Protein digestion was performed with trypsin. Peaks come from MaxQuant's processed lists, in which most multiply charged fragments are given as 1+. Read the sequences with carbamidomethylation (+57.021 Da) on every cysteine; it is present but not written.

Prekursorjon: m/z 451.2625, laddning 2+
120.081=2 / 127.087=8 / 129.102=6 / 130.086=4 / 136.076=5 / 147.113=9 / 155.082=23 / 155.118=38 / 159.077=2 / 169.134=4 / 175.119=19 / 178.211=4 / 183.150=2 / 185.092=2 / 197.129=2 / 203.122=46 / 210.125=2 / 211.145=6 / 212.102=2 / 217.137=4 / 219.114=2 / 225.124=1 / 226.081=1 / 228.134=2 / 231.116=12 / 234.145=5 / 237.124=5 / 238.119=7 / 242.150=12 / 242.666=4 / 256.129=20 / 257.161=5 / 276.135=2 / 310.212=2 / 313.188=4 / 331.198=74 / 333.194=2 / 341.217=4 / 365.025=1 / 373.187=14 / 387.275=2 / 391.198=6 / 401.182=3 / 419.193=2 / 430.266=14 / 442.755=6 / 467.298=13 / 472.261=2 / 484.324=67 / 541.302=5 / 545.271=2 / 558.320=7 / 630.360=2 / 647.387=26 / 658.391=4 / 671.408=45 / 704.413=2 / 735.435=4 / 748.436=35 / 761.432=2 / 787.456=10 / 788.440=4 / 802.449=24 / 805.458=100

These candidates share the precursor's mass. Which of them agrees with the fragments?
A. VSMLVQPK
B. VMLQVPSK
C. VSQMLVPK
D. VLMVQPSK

Option B. Ion types: b and y; matched: 2 for A, 9 for B, 2 for C and 5 for D.

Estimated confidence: 0.99
Explained peaks:
* 129.102 = y1-H2O
* 130.086 = y1-NH3
* 147.113 = y1
* 203.122 = a2
* 231.116 = b2
* 234.145 = y2
* 313.188 = y3-H2O
* 331.198 = y3
* 341.217 = internal LQV
* 430.266 = y4
* 472.261 = b4
* 541.302 = y5-NH3
* 558.320 = y5
* 671.408 = y6
* 802.449 = y7